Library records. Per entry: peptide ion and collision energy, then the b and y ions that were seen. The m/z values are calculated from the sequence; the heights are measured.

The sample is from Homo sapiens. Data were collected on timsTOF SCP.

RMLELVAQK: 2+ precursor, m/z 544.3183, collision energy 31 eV
346.208: 67 (y3)
530.276: 100 (b4)
643.360: 92 (b5)
687.404: 45 (y6)
742.428: 100 (b6)
800.488: 8 (y7)
813.465: 38 (b7)
931.528: 32 (y8)

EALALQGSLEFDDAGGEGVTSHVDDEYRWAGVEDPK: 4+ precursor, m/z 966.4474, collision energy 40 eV
385.208: 100 (b4)
498.292: 54 (b5)
626.351: 78 (b6)
644.325: 62 (y6)
683.372: 71 (b7)
1352.592: 8 (y25²⁺)

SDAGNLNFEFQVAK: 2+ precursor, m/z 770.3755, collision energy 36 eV
274.103: 71 (b3)
317.218: 43 (y3)
331.125: 100 (b4)
445.168: 61 (b5)
445.277: 50 (y4)
558.252: 36 (b6)
592.345: 39 (y5)
672.295: 33 (b7)
721.388: 65 (y6)
868.456: 58 (y7)
982.499: 81 (y8)
1095.583: 50 (y9)
1266.648: 33 (y11)

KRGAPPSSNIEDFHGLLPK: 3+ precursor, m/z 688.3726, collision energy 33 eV
244.166: 88 (y2)
332.711: 87 (y6²⁺)
391.219: 100 (b8²⁺)
413.262: 88 (b4)
448.241: 89 (b9²⁺)
504.783: 7 (b10²⁺)
510.315: 73 (b5)
528.280: 77 (y9²⁺)
664.414: 61 (y6)
700.352: 55 (b13²⁺)
768.881: 58 (b14²⁺)
781.432: 69 (b8)
797.392: 33 (b15²⁺)
853.934: 31 (b16²⁺)
861.446: 47 (y16²⁺)
895.474: 55 (b9)
910.476: 67 (b17²⁺)
1055.552: 31 (y9)

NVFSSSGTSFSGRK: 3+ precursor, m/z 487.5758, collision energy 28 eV
360.235: 86 (y3)
447.267: 51 (y4)
507.254: 59 (y10²⁺)
550.770: 100 (y11²⁺)
594.336: 65 (y5)
624.304: 90 (y12²⁺)
681.368: 74 (y6)
839.437: 20 (y8)
926.469: 23 (y9)

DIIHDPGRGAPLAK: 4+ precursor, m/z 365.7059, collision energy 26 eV
218.150: 63 (y2)
342.202: 50 (b3)
346.174: 100 (b6²⁺)
356.727: 73 (y7²⁺)
428.287: 13 (y4)
433.764: 70 (y9²⁺)
479.261: 40 (b4)
481.246: 57 (b9²⁺)
491.277: 80 (y10²⁺)
499.324: 60 (y5)
559.807: 80 (y11²⁺)
594.288: 14 (b5)
691.341: 37 (b6)
748.362: 62 (b7)
769.468: 45 (y8)
866.521: 46 (y9)

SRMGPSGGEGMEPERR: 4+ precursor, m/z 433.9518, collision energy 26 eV
279.161: 49 (y4²⁺)
331.220: 25 (y2)
375.181: 31 (b3)
409.203: 60 (y6²⁺)
432.202: 89 (b4)
437.714: 100 (y7²⁺)
502.235: 77 (y8²⁺)
530.746: 76 (y9²⁺)
557.315: 42 (y4)
559.256: 94 (y10²⁺)
602.772: 66 (y11²⁺)
616.287: 25 (b6)
673.309: 23 (b7)
686.358: 5 (y5)
730.330: 47 (b8)

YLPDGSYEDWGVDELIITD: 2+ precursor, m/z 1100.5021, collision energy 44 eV
348.177: 100 (y3)
461.261: 89 (y4)
796.351: 23 (b7)
818.414: 41 (y7)
974.504: 42 (y9)
1040.421: 67 (b9)
1226.500: 52 (b10)
1275.610: 9 (y11)
1382.590: 55 (b12)

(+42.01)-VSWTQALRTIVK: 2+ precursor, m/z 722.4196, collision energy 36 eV
460.313: 21 (y4)
516.245: 50 (b4)
715.341: 100 (b6)
729.498: 41 (y6)
800.535: 53 (y7)
928.594: 58 (y8)
1029.641: 55 (y9)
1297.726: 22 (b11)